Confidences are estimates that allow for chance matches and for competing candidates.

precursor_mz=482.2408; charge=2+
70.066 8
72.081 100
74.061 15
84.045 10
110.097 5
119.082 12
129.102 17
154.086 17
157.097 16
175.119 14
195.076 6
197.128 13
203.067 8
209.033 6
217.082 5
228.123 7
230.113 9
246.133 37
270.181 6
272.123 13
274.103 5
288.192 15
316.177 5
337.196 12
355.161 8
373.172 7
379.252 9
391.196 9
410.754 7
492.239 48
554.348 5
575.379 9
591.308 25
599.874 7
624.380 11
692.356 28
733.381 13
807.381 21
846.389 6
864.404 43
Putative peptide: VGDTVTSER [high, 99%]
Chemical formula: C38H66N12O17
Monoisotopic mass: 962.4669 Da
Precursor mass error: +0.2 ppm
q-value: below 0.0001
Protein: Elongation factor 4 (lepA, A0A9R0UC20)
Stretches of unproven order: S7-E8
Annotated peaks: 72.081: imm(V), 492.239: y4, 864.404: y8, 692.356: y6, 591.308: y5, 807.381: y7, 129.102: a2, 157.097: b2, 74.061: imm(T), 175.119: y1, 272.123: b3, 84.045: imm(E-H2O), 391.196: y3, 355.161: b4-H2O, 373.172: b4, 846.389: y8-H2O, 274.103: GDT internal, 217.082: DT internal

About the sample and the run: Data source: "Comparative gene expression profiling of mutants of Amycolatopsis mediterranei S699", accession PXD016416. In terms of species, the sample is from Amycolatopsis mediterranei S699. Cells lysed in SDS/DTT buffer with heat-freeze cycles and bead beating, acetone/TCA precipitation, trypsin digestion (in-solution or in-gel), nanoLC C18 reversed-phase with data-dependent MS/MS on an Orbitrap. Sample conditions: material: cells. Digestion enzyme: trypsin. Instrument: Q Exactive.